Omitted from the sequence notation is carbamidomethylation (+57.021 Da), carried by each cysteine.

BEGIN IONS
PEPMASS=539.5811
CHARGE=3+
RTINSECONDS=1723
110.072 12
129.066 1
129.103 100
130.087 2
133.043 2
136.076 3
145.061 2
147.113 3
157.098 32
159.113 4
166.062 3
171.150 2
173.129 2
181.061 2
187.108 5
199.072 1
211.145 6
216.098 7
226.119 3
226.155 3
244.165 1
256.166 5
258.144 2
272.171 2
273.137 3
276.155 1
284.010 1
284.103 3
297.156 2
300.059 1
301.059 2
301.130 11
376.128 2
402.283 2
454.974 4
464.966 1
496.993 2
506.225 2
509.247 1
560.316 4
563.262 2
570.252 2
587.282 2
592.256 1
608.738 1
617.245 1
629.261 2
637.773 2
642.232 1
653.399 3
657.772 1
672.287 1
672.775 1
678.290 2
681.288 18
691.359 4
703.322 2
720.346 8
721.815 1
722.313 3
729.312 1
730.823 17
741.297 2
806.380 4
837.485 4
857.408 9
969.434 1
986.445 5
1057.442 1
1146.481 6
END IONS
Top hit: GVVSQCEHCRQEK
Posterior probability: 99%
Competing matches: none in contention
Cleavages seen: 10 of 12; Measured neutral mass: 1615.721 Da; Stretches of unproven order: G1-V2, R10-Q11
Assignments: a2+ 129.103, b2+ 157.098, y10++ 681.288, y11++ 730.823, Imm-H 110.072, y6+ 857.408, y5+ 720.346, int. SQ 216.098, y8+ 1146.481, b3+ 256.166, y7+ 986.445, int. VS 187.108, int. VS-CO 159.113, y4+ 560.316, y1+ 147.113, y11-NH3++ 722.313, y1-NH3+ 130.087, y2-H2O+ 258.144, y9-NH3++ 629.261, y5-NH3+ 703.322, y9++ 637.773, int. SQC 376.128, Imm-C(cam) 133.043, y11-H2O++ 721.815, y10-H2O++ 672.287, y2+ 276.155, y10-NH3++ 672.775

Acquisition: Species sampled: Homo sapiens. Recorded for this sample: strain: HEK293T; material: cells; method: Q Exactive, data-dependent MS/MS. Protease for the digest: trypsin. The experiment used HCD for fragmentation.